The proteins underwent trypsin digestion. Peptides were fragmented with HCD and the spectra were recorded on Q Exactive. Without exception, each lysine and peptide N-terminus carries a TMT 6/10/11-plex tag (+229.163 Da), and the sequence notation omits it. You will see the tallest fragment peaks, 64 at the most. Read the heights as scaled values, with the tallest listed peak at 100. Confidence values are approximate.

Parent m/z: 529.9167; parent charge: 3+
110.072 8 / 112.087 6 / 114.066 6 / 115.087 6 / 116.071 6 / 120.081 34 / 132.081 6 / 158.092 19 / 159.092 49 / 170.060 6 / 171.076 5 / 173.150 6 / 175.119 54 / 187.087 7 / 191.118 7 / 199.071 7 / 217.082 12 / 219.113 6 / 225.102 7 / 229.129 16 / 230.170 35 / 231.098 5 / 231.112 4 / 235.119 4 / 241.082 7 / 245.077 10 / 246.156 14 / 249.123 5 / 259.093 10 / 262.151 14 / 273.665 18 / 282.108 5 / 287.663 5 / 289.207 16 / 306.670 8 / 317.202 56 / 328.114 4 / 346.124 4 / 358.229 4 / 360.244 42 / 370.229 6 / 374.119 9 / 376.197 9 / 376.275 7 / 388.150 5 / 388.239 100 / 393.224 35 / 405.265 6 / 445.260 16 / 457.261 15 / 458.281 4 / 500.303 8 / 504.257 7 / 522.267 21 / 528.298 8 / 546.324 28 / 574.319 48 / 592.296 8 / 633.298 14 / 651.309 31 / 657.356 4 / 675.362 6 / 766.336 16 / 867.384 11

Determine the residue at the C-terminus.
Residue: arginine (R).

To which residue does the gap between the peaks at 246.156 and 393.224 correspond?
The interval measures 147.068 and matches phenylalanine (F), residue mass 147.068.

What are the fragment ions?
- y1, 175.119
- y2, 246.156
- y3, 393.224
- y4, 522.267
- y5, 651.309
- y6, 766.336
- y7, 867.384
- b1, 317.202
- b2, 388.239
- b3, 574.319
- y1-NH3, 158.092
- y2-NH3, 229.129
- y3-NH3, 376.197
- y4-H2O, 504.257
- y5-H2O, 633.298
- b2-H2O, 370.229
- b4-CH4SO, 657.356
- a1, 289.207
- a2, 360.244
- a3, 546.324
- internal FA-CO, 191.118
- internal TD-H2O, 199.071
- internal TD, 217.082
- internal FA, 219.113
- internal EE-CO, 231.098
- internal EE-H2O, 241.082
- internal DE, 245.077
- internal EE, 259.093
- internal TDE-H2O, 328.114
- internal TDE, 346.124
- internal DEE, 374.119
- imm. R-NH3, 112.087
- imm. F, 120.081
- imm. W, 159.092
- whole tag, 230.170

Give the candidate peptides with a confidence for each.
1. SAWM(+15.99)TDEEFAR | firm, 99%

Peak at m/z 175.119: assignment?
The identity of the m/z 175.119 peak is y1: the last residue (R), charge 1+.

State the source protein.
Seed linoleate 9S-lipoxygenase-2 (LOX1.2, P14856, Pisum sativum), residues 364 to 374 (other genes whose proteins hold it: 10).

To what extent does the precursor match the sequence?
The m/z calculates to 529.9152, so the error is +2.8 ppm.

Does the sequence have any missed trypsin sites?
None.